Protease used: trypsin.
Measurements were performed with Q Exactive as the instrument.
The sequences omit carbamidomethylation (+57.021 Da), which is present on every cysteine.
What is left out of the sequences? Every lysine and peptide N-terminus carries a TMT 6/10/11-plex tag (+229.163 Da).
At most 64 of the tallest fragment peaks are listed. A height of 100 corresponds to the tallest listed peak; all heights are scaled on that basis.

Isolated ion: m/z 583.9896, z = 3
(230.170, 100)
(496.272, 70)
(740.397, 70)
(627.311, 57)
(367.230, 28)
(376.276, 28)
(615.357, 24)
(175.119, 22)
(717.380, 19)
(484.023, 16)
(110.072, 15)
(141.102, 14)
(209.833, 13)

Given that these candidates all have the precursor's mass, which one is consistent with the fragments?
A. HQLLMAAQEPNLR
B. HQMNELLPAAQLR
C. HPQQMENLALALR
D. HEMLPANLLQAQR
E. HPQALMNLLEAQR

Option D: HEMLPANLLQAQR.

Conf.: near certain, 99%
Annotation:
imm. H 110.072
y1 175.119
tag ion 230.170
b1 367.230
b2 496.272
y5 615.357
b3 627.311
b4 740.397